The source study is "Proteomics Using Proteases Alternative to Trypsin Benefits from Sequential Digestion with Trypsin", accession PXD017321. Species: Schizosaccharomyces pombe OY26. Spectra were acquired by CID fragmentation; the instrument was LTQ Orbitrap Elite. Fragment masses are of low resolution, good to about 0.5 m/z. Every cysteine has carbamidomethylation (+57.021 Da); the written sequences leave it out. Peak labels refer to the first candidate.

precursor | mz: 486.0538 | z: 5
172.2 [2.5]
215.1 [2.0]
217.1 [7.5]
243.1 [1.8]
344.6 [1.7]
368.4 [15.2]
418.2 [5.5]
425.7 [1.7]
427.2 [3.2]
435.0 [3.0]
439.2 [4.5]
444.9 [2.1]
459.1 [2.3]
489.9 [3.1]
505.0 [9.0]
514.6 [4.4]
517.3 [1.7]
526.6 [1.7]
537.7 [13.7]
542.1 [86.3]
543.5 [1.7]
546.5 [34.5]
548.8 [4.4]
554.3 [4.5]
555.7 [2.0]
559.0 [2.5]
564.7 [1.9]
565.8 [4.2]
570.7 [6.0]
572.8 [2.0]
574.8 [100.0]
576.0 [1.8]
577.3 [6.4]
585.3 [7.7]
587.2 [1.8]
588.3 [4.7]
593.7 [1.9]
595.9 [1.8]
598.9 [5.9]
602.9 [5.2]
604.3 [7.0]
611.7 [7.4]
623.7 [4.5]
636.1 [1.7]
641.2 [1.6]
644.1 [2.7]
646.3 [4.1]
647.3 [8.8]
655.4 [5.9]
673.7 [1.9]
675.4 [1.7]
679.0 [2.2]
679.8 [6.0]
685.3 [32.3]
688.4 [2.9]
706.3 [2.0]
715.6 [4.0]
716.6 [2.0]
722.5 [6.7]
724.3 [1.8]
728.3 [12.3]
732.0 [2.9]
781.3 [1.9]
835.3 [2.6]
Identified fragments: 588.3 y5 | 368.4 y6^2 | 647.3 y16^3 | 685.3 y17^3 | 728.3 y18^3 | 217.1 a2
First choice: MIENADKFKQQDKDFAKKLE [99%]
Explained intensity: 16%
Cleavages seen: 5 of 19
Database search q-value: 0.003
Precursor neutral mass: 2425.233 Da